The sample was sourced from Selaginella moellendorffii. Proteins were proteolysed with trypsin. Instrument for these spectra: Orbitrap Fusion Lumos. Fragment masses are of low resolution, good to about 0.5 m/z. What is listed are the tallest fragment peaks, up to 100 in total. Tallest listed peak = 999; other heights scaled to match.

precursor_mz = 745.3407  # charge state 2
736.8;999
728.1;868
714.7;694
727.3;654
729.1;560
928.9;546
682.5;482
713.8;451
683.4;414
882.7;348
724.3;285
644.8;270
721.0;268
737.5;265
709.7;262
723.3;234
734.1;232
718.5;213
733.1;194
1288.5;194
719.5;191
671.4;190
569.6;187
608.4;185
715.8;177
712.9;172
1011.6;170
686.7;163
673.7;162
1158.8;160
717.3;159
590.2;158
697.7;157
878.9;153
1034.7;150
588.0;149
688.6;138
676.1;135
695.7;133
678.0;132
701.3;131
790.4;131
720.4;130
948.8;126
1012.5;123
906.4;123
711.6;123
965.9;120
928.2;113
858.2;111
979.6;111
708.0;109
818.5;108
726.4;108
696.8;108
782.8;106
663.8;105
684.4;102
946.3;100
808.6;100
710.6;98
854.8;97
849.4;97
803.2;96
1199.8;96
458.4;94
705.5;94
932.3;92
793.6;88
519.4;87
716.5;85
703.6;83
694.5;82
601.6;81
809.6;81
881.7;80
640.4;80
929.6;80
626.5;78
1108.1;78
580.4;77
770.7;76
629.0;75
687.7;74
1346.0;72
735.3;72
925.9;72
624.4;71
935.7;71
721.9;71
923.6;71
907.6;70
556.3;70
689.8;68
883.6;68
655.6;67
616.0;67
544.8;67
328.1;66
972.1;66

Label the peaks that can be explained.
519.4 (y5), 682.5 (y6 +Y), 882.7 (y8 +TV), 1011.6 (y9 +E), 1158.8 (y10 +M[Oxidation]), 608.4 (b5), 709.7 (b6 +T), 808.6 (b7 +V), 1199.8 (b10 +YDL), 736.8 (parent-H2O^2), 710.6 (b6 iso1), 883.6 (y8 iso1), 1012.5 (y9 iso1)

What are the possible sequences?
TTEM[Oxidation]ETVYDLGSK
Estimated probability: 0.99

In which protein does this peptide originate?
RuvB-like helicase (SELMODRAFT_408955, D8R904), residues 163 to 175 (other genes whose proteins hold it: 1).

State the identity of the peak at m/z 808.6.
The signal at m/z 808.6 corresponds to b7, namely the first 7 residues (TTEMETV), charge 1+.

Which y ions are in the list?
y5, y6, y8, y9 and y10.